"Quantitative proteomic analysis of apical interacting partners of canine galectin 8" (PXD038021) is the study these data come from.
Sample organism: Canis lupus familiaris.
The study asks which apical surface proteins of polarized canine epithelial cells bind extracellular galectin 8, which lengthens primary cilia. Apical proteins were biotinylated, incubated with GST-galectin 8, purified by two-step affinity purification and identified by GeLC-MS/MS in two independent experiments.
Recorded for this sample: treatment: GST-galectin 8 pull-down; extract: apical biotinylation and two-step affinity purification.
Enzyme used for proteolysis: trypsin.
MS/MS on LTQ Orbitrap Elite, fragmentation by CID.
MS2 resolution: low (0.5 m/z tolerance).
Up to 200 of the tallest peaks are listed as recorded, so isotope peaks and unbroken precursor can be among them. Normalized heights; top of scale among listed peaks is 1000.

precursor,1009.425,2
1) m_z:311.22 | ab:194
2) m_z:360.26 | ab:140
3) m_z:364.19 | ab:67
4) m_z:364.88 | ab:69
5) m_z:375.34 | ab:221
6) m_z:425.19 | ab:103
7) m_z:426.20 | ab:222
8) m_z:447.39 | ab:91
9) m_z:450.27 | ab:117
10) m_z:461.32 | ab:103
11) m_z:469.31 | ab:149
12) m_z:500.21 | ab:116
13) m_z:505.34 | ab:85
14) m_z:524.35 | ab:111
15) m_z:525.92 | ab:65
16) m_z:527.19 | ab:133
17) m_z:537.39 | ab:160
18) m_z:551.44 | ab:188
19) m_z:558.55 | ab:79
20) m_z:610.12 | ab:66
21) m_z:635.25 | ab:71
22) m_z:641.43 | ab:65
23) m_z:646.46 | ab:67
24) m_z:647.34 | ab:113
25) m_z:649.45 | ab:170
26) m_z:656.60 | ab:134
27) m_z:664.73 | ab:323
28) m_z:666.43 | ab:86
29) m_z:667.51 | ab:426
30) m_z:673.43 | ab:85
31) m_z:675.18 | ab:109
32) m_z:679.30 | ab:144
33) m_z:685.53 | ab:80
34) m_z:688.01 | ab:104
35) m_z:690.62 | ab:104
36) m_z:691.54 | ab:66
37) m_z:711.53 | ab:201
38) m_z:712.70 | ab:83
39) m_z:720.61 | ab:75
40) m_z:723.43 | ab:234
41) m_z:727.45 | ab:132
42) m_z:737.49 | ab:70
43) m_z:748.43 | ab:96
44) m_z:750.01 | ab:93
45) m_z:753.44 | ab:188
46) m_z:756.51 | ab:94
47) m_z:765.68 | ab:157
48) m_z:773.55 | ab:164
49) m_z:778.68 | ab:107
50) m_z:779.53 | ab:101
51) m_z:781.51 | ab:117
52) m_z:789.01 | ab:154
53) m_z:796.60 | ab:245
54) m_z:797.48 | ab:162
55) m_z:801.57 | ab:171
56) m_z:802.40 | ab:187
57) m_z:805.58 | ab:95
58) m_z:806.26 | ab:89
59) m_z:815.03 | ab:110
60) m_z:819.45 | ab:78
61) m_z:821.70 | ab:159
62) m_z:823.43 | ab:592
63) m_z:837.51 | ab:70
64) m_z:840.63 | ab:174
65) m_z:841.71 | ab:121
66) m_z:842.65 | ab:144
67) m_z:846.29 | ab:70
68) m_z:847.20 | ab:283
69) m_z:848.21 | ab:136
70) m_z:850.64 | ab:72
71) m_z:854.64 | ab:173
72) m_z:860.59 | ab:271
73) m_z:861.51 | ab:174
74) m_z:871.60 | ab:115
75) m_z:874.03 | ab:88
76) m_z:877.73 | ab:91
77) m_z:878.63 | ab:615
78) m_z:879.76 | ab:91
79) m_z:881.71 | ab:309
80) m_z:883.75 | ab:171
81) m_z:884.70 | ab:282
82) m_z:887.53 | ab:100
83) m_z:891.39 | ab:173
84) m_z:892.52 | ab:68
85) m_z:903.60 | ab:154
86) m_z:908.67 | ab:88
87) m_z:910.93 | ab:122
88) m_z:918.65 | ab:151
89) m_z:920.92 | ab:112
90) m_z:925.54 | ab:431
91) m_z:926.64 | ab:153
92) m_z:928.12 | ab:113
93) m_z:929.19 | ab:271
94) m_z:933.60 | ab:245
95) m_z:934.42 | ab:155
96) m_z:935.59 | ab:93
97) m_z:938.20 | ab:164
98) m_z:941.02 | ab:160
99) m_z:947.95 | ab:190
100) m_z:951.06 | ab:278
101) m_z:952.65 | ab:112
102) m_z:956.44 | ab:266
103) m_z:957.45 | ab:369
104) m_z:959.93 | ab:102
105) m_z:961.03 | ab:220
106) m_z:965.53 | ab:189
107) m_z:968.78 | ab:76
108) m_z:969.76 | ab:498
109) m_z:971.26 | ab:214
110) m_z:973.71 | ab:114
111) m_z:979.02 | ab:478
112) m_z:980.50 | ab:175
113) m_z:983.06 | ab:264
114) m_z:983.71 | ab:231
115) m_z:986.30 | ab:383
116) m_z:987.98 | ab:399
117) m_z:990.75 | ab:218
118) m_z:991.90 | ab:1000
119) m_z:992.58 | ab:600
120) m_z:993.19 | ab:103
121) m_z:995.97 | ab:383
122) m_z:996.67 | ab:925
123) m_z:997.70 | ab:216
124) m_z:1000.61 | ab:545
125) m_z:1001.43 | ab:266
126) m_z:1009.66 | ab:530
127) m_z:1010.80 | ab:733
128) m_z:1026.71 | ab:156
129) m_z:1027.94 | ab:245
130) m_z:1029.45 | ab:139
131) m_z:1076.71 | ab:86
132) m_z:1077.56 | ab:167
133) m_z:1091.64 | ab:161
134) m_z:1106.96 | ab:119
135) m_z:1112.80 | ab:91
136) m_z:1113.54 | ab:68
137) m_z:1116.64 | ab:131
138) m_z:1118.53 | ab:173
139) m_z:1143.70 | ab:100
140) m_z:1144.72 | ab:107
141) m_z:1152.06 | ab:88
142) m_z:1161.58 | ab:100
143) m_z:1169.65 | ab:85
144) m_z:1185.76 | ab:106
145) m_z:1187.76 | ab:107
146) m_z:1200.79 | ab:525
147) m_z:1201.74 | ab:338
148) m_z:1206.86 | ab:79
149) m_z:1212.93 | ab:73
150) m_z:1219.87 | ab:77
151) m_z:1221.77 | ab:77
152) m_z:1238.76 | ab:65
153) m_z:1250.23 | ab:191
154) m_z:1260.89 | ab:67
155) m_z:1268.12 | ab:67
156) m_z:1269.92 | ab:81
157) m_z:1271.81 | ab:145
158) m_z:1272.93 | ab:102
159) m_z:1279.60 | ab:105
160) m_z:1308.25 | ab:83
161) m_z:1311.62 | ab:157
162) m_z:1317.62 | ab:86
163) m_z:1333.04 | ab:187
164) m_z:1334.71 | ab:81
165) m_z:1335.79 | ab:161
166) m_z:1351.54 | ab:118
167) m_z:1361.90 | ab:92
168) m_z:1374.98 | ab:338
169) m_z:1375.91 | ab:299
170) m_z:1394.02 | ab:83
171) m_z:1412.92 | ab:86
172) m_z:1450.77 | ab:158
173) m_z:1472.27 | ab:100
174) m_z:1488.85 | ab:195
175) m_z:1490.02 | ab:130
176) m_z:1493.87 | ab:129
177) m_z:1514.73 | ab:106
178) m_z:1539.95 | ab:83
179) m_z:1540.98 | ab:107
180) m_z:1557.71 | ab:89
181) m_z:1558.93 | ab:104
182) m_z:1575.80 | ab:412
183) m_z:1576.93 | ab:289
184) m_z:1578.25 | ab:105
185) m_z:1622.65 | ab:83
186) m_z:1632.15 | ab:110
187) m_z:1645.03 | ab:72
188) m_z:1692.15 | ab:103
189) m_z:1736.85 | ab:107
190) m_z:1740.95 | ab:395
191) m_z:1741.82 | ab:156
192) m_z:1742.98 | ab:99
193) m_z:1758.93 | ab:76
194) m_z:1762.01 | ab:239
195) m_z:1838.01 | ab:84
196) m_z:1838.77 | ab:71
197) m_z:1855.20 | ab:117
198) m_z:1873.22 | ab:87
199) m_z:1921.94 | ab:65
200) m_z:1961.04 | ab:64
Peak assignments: [(375.34, "y3 +DLK"), (667.51, "y5 +YE"), (796.60, "y6 +E"), (925.54, "y7 +E"), (996.67, "y8 +A"), (1143.70, "y9 +F"), (1200.79, "y10 +G"), (1374.98, "y11 +C[+71.0371]"), (1488.85, "y12 +N"), (1575.80, "y13 +S"), (846.29, "y14²⁺ +D"), (1762.01, "y15 +A"), (881.71, "y15²⁺"), (1351.54, "b12"), (1514.73, "b13 +Y"), (1758.93, "b15 +ED"), (311.22, "b3-NH3"), (426.20, "b4-NH3"), (801.57, "b7-NH3"), (1334.71, "b12-NH3"), (1000.61, "precursor-H2O²⁺"), (797.48, "y6 iso1"), (926.64, "y7 iso1"), (997.70, "y8 iso1"), (1201.74, "y10 iso1"), (1375.91, "y11 iso1"), (1490.02, "y12 iso1"), (1576.93, "y13 iso1")]
Best match: QQADSNC[+71.0371]GFAEEYEDLK, moderate